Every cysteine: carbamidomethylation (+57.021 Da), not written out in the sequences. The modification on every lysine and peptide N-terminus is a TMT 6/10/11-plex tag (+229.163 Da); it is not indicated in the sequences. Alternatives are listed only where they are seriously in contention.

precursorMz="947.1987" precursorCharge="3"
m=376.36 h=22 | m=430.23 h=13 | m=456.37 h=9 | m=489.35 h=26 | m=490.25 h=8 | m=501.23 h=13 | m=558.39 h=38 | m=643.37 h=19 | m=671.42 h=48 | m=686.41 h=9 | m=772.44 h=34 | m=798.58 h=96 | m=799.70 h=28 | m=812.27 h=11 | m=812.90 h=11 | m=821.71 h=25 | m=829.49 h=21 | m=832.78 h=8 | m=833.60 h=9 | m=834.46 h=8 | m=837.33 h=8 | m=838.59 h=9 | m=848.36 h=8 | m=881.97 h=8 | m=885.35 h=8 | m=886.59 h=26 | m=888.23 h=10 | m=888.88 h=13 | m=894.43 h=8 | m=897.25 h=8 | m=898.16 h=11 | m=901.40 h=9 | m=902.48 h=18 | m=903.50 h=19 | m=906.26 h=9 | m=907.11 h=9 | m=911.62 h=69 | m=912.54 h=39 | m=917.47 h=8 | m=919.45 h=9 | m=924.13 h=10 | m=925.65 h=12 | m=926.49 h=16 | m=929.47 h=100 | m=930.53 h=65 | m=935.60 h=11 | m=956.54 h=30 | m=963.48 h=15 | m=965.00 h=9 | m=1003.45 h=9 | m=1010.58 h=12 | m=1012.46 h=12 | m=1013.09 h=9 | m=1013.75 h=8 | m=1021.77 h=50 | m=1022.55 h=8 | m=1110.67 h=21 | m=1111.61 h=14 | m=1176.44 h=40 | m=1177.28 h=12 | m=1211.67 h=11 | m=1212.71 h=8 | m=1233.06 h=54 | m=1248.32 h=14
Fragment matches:
376.36,y1 +K
489.35,y2 +L
798.58,y5 +PLV
911.62,y6 +L
456.37,y6^2+
1010.58,y7 +V
686.41,b4
963.48,b7 +GGY
1110.67,b8 +F
1211.67,b9 +T
821.71,b14^2+
965.00,b17^2+ +STV
1021.77,b18^2+ +L
1176.44,b21^2+ +PLV
1233.06,b22^2+ +L
772.44,a6
490.25,y2 isotope
799.70,y5 isotope
912.54,y6 isotope
1111.61,b8 isotope
1212.71,b9 isotope
Putative peptide: TLLEGGYFTGNGDSSTVLPLVLK, probability 0.99
Modified residues: only the fixed ones | Formula: C124[13C]8H213N27[15N]2O39 | Theoretical neutral mass: 2838.5785 Da | Source protein: DNA mismatch repair protein Msh6 (Msh6, P54276) | Order taken from the database: T1-E4, G5-Y7, G10-S14, S15-T16, P19-V21

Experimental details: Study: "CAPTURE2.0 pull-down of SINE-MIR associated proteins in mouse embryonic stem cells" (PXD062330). In terms of species, the sample is from Mus musculus. Conditions of this sample: strain: embryonic stem cells; material: cells; extract: CAPTURE2.0 biotin pull-down (biotinylated dCas9 with MIR-targeting sgRNAs). Digest: trypsin. Recorded with CID fragmentation (instrument: Orbitrap Eclipse). Expect fragment mass errors of up to 0.5 m/z.